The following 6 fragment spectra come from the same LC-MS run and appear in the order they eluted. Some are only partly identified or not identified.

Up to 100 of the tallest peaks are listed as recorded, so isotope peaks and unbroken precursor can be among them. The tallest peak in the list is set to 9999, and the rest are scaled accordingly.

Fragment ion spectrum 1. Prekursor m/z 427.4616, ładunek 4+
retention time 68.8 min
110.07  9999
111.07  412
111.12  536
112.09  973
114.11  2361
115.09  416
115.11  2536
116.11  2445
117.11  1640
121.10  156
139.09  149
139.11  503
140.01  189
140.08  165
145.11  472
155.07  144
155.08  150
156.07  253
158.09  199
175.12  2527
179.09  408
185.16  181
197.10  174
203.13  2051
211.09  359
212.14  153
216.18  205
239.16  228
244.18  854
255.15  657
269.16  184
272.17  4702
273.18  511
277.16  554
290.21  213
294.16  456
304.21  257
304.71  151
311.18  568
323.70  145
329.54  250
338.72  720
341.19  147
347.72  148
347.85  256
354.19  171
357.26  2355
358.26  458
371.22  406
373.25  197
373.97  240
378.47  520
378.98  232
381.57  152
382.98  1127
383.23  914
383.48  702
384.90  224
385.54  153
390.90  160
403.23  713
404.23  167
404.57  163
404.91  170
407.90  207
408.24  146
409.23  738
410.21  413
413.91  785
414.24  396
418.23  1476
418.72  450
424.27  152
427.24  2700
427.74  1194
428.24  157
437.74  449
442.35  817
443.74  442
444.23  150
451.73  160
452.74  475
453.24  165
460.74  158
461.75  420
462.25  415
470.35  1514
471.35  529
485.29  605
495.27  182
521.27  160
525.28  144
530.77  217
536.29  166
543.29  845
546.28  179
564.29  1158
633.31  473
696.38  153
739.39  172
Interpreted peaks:
H immonium 110.07
H immonium M+1 111.07
R-NH3 immonium 112.09
reporter ion 114.11
reporter ion 115.11
reporter ion 116.11
reporter ion 117.11
tag ion 145.11
int PG 155.08
y1-NH3 158.09
y1 175.12
a1 216.18
b1 244.18
y2-NH3 255.15
y2 272.17
y2 M+1 273.18
b4²⁺ 304.21
b4²⁺ M+1 304.71
int PGR 311.18
b5-H3PO4²⁺ 338.72
y3-H3PO4 341.19
b2 357.26
b2 M+1 358.26
y8-H3PO4²⁺ 418.23
a3 442.35
b3 470.35
b3 M+1 471.35
int PGRPS 495.27
y5-H3PO4 525.28
Interpretation: (+144.10)-VLLHS(+79.97)PGRPSS(+79.97)PR (prob. 98%)
Modifications: an iTRAQ 4-plex tag on the N-terminus, phosphorylation on S5 and phosphorylation on S11; Calculated monoisotopic mass: 1705.8188 Da; Precursor error: -0.9 ppm; Explained intensity: 58%; Bonds covered: 6 of 12

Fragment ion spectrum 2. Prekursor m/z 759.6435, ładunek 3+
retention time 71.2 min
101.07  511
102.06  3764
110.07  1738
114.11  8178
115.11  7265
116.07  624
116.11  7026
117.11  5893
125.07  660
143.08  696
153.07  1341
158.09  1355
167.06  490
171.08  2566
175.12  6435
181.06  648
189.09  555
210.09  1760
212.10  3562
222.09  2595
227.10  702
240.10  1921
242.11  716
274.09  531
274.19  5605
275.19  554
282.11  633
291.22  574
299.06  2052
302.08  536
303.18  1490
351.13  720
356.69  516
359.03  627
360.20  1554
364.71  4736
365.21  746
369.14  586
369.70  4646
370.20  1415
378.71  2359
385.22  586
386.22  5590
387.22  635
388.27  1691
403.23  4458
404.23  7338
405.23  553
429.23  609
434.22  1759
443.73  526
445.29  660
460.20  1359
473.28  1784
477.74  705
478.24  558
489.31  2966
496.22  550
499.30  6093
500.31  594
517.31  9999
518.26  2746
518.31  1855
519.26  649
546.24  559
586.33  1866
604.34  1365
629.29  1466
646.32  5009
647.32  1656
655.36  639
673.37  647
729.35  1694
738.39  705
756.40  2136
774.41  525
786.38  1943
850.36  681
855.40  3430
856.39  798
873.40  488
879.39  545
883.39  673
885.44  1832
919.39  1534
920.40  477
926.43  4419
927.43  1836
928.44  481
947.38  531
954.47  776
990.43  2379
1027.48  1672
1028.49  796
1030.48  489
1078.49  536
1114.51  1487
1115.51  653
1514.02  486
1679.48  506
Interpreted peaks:
Q immonium 101.07
E immonium 102.06
reporter ion 114.11
reporter ion 115.11
reporter ion 116.11
reporter ion 117.11
y1-NH3 158.09
int ST-H2O 171.08
y1 175.12
int ST 189.09
y2 274.19
y2 M+1 275.19
b2 303.18
y3-H2O 385.22
b3-H2O 386.22
b3-H2O M+1 387.22
y3 403.23
b3 404.23
b3 M+1 405.23
y8-H3PO4²⁺ 460.20
a4 489.31
b4-H2O 499.30
b4-H2O M+1 500.31
b4 517.31
y4 518.26
b4 M+1 518.31
y4 M+1 519.26
y10-H3PO4²⁺ 546.24
b5-H2O 586.33
b5 604.34
y5-NH3 629.29
y5 646.32
y5 M+1 647.32
b6-H3PO4 673.37
y6-CH4SO 729.35
b7-H3PO4 774.41
y7-CH4SO 786.38
y8-H3PO4 919.39
y8-H3PO4 M+1 920.40
y9-H3PO4 990.43
Interpretation: (+144.10)-SATLSS(+79.97)TESTAS(+79.97)GM(+15.99)QDEVR (prob. 55%) or (+144.10)-SATLSST(+79.97)ESTAS(+79.97)GM(+15.99)QDEVR (prob. 25%) or (+144.10)-SATLSSTES(+79.97)TAS(+79.97)GM(+15.99)QDEVR (prob. 15%)

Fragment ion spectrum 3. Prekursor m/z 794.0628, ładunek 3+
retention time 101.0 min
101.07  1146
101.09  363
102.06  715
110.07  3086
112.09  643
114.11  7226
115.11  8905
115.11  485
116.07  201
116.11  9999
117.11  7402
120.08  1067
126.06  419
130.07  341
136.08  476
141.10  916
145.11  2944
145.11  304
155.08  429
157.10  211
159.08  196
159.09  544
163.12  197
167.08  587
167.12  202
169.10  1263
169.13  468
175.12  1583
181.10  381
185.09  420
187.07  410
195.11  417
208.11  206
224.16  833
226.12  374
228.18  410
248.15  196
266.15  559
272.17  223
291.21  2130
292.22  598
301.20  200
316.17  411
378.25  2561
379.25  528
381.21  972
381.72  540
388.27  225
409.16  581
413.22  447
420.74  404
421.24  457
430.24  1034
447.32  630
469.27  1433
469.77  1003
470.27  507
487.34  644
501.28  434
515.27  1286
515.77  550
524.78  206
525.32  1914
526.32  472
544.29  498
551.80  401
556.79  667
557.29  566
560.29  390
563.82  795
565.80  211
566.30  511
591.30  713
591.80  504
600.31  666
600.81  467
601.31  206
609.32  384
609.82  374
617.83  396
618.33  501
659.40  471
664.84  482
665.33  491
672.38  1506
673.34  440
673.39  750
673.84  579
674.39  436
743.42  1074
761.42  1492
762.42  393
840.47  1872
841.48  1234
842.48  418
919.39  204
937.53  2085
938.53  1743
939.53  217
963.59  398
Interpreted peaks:
Q immonium 101.07
reporter ion 114.11
reporter ion 115.11
reporter ion 115.11
reporter ion 116.11
reporter ion 117.11
F immonium 120.08
tag ion 145.11
a1 248.15
int PPA 266.15
y1 291.21
y1 M+1 292.22
int PAF 316.17
y2 378.25
y2 M+1 379.25
b5-H3PO4²⁺ 381.21
b5-H3PO4²⁺ M+1 381.72
int PPAF 413.22
y6²⁺ 420.74
y7²⁺ 469.27
y7²⁺ M+1 469.77
y7²⁺ M+2 470.27
b8-H3PO4²⁺ 515.27
b8-H3PO4²⁺ M+1 515.77
y8-NH3²⁺ 524.78
y3 525.32
y3 M+1 526.32
int PPAFF 560.29
b9-H3PO4²⁺ 565.80
b10-H3PO4²⁺ 609.32
b10-H3PO4²⁺ M+1 609.82
y10-H2O²⁺ 618.33
y4 672.38
b11-H3PO4²⁺ 673.34
y4 M+1 673.39
b11-H3PO4²⁺ M+1 673.84
y4 M+2 674.39
y5 743.42
b5-H3PO4 761.42
b5-H3PO4 M+1 762.42
y6 840.47
y6 M+1 841.48
y6 M+2 842.48
y7 937.53
y7 M+1 938.53
y7 M+2 939.53
Interpretation: (+144.10)-MGSK(+144.10)S(+79.97)PGNTSQPPAFFSK(+144.10) (prob. 90%) or (+144.10)-MGS(+79.97)K(+144.10)SPGNTSQPPAFFSK(+144.10) (prob. 5%)
Modifications: an iTRAQ 4-plex tag on the N-terminus, an iTRAQ 4-plex tag on K4, phosphorylation on S5 and an iTRAQ 4-plex tag on K18; Calculated monoisotopic mass: 2379.1660 Da; Precursor error: +0.3 ppm; Explained intensity: 71%; Bonds covered: 7 of 17

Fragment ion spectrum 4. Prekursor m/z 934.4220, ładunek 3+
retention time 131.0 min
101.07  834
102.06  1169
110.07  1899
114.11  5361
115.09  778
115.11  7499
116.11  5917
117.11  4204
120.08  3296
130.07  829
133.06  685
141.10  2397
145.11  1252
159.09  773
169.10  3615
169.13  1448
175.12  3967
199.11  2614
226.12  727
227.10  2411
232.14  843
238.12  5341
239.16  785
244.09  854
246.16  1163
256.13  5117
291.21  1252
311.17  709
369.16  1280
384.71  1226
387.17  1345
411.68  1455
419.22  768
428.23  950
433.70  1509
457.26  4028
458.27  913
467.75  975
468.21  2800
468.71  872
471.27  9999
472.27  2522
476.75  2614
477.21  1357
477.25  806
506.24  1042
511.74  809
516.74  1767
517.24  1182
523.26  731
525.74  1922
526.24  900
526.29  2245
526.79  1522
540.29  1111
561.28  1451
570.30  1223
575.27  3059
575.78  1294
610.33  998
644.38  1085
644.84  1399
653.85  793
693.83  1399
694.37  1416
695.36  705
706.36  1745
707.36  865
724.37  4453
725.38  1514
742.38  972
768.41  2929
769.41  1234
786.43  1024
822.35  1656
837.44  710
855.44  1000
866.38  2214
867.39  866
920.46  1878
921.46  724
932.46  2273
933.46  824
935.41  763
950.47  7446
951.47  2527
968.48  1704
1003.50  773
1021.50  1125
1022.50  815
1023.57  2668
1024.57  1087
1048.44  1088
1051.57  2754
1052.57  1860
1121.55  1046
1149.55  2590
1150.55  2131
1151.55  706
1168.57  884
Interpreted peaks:
E immonium 102.06
reporter ion 114.11
reporter ion 115.11
reporter ion 116.11
reporter ion 117.11
F immonium 120.08
int PA-CO 141.10
tag ion 145.11
int PA 169.10
y1 175.12
int PE-CO 199.11
int PGA 226.12
int PE 227.10
b1 232.14
int PAS-H2O 238.12
y2 246.16
int PAS 256.13
b6-H3PO4²⁺ 384.71
int PASM 387.17
y8²⁺ 411.68
b7-H3PO4²⁺ 428.23
b6²⁺ 433.70
b3-H3PO4 457.26
b3-H3PO4 M+1 458.27
b7-H2O²⁺ 468.21
b7-H2O²⁺ M+1 468.71
y5 471.27
y5 M+1 472.27
b8-H3PO4²⁺ 476.75
b7²⁺ 477.21
b8-H3PO4²⁺ M+1 477.25
b8-H2O²⁺ 516.74
b8-H2O²⁺ M+1 517.24
b8²⁺ 525.74
b8²⁺ M+1 526.24
b9-H3PO4²⁺ 526.29
b9-H3PO4²⁺ M+1 526.79
y6-H3PO4 540.29
b9²⁺ 575.27
b9²⁺ M+1 575.78
b11-H3PO4²⁺ 610.33
b12-H3PO4²⁺ 653.85
b12-H2O²⁺ 693.83
y8-H3PO4 724.37
y8-H3PO4 M+1 725.38
b6-H3PO4 768.41
b6-H3PO4 M+1 769.41
y8 822.35
b7-H3PO4 855.44
b6 866.38
b6 M+1 867.39
y10-H3PO4 950.47
y10-H3PO4 M+1 951.47
y11-H3PO4 1021.50
y11-H3PO4 M+1 1022.50
y10 1048.44
b9-H3PO4 1051.57
b9-H3PO4 M+1 1052.57
a9 1121.55
b9 1149.55
b9 M+1 1150.55
b9 M+2 1151.55
y12-H3PO4 1168.57
Interpretation: (+144.10)-SRS(+79.97)PVDSPVPASMFAPEPSS(+79.97)PGAAR (prob. 95%)
Modifications: an iTRAQ 4-plex tag on the N-terminus, phosphorylation on S3 and phosphorylation on S20; Calculated monoisotopic mass: 2800.2414 Da; Precursor error: +1.0 ppm; Explained intensity: 78%; Bonds covered: 10 of 24

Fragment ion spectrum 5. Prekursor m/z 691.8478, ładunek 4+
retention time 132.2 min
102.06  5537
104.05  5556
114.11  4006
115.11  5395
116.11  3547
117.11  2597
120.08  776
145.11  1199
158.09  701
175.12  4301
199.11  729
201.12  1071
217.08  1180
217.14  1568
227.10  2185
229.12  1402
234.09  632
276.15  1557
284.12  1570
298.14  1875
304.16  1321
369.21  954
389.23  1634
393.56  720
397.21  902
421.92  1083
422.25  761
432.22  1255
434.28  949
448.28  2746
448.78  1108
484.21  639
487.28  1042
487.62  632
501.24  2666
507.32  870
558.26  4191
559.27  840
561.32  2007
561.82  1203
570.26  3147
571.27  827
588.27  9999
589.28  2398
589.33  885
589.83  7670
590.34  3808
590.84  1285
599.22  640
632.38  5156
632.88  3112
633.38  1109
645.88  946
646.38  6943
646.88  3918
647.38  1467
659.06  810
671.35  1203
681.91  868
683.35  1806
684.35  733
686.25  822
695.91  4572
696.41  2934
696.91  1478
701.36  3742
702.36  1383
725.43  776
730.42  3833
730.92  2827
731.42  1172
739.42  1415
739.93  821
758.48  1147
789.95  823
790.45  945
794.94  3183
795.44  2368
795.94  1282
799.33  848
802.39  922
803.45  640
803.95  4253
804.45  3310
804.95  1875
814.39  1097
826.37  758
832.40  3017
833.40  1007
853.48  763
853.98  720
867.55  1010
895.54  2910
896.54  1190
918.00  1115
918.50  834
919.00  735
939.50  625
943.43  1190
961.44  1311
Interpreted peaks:
E immonium 102.06
M immonium 104.05
reporter ion 114.11
reporter ion 115.11
reporter ion 116.11
reporter ion 117.11
tag ion 145.11
y1-NH3 158.09
y1 175.12
int PE-CO 199.11
int LS 201.12
int SE 217.08
int PE 227.10
int EV 229.12
b1 276.15
int PEG 284.12
y2 304.16
b2 389.23
b8³⁺ 393.56
int PEGI 397.21
y3 432.22
b5²⁺ 448.28
b5²⁺ M+1 448.78
y4-H3PO4 501.24
int PK(+144.10)H 507.32
b7²⁺ 561.32
b7²⁺ M+1 561.82
y5-H3PO4 588.27
y5-H3PO4 M+1 589.28
b8²⁺ 589.83
b8²⁺ M+1 590.34
b8²⁺ M+2 590.84
y4 599.22
b9²⁺ 646.38
b9²⁺ M+1 646.88
b9²⁺ M+2 647.38
y5 686.25
b10²⁺ 695.91
b10²⁺ M+1 696.41
b10²⁺ M+2 696.91
y6-H3PO4 701.36
y6-H3PO4 M+1 702.36
b11-H2O²⁺ 730.42
b11-H2O²⁺ M+1 730.92
b11-H2O²⁺ M+2 731.42
b11²⁺ 739.42
b11²⁺ M+1 739.93
b4 758.48
b12-H2O²⁺ 794.94
b12-H2O²⁺ M+1 795.44
b12-H2O²⁺ M+2 795.94
y6 799.33
b12²⁺ 803.95
b12²⁺ M+1 804.45
b12²⁺ M+2 804.95
y7-H3PO4 832.40
y7-H3PO4 M+1 833.40
b13²⁺ 853.48
b13²⁺ M+1 853.98
a5 867.55
b5 895.54
b5 M+1 896.54
b14²⁺ 918.00
b14²⁺ M+1 918.50
b14²⁺ M+2 919.00
y8-H3PO4 961.44
Interpretation: (+144.10)-MLPK(+144.10)HPEGIVSEVEMLSS(+79.97)QER (prob. 98%)
Modifications: an iTRAQ 4-plex tag on the N-terminus, an iTRAQ 4-plex tag on K4 and phosphorylation on S18; Calculated monoisotopic mass: 2763.3580 Da; Precursor error: +1.5 ppm; Explained intensity: 78%; Bonds covered: 18 of 20

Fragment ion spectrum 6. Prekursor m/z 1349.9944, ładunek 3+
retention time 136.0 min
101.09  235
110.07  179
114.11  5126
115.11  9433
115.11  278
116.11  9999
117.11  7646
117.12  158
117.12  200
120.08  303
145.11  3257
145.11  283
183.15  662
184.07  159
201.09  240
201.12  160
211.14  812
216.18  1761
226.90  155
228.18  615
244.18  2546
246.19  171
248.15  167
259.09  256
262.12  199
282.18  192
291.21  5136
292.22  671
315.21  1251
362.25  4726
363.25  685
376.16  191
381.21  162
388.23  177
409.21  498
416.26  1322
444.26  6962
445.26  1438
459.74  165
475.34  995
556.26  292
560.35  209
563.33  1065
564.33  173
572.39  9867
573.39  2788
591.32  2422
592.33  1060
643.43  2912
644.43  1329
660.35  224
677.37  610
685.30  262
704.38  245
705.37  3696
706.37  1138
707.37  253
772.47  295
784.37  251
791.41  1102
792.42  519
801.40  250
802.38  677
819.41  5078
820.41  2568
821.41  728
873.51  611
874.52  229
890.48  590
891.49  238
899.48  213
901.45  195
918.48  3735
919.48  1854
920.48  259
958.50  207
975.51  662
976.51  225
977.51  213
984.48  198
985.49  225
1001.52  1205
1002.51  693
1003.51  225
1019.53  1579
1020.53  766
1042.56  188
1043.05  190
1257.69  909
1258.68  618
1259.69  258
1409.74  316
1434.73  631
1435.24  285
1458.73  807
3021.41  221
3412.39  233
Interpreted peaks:
reporter ion 114.11
reporter ion 115.11
reporter ion 115.11
reporter ion 116.11
reporter ion 117.11
reporter ion 117.12
reporter ion 117.12
F immonium 120.08
tag ion 145.11
int PL-CO 183.15
int AE 201.09
int VT 201.12
int PL 211.14
a1 216.18
b1 244.18
int EE 259.09
int FN 262.12
int APL 282.18
y1 291.21
y1 M+1 292.22
b2 315.21
y2 362.25
y2 M+1 363.25
int FNN 376.16
int K(+144.10)D 388.23
a3 416.26
b3 444.26
b3 M+1 445.26
y3 475.34
int PLSEE 556.26
int TSVK(+144.10) 560.35
a4 563.33
a4 M+1 564.33
y4 572.39
y4 M+1 573.39
b4 591.32
b4 M+1 592.33
y5 643.43
y5 M+1 644.43
a5 677.37
int PLSEEE 685.30
b5 705.37
b5 M+1 706.37
b5 M+2 707.37
y6 772.47
a6 791.41
a6 M+1 792.42
b6-H2O 801.40
b6-NH3 802.38
b6 819.41
b6 M+1 820.41
b6 M+2 821.41
y7 873.51
y7 M+1 874.52
a7 890.48
a7 M+1 891.49
b7-NH3 901.45
b7 918.48
b7 M+1 919.48
b7 M+2 920.48
b8-H2O 1001.52
b8-H2O M+1 1002.51
b8 1019.53
b8 M+1 1020.53
y11 1257.69
y11 M+1 1258.68
y11 M+2 1259.69
Interpretation: (+144.10)-VAEFNNVTPLSEEEVTSVK(+144.10)DM(+15.99)S(+79.97)PSAETEAPLAK(+144.10) (prob. 70%) or (+144.10)-VAEFNNVTPLS(+79.97)EEEVTSVK(+144.10)DM(+15.99)SPSAETEAPLAK(+144.10) (prob. 15%) or (+144.10)-VAEFNNVTPLSEEEVTS(+79.97)VK(+144.10)DM(+15.99)SPSAETEAPLAK(+144.10) (prob. 10%) or (+144.10)-VAEFNNVTPLSEEEVT(+79.97)SVK(+144.10)DM(+15.99)SPSAETEAPLAK(+144.10) (prob. 5%)

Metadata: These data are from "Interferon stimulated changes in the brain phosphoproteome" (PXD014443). Source species: Mus musculus. Sample details: material: primary astrocytes; extract: singly phosphorylated peptides; fraction: 2. Protein digestion was performed with trypsin. Data acquired on Q Exactive.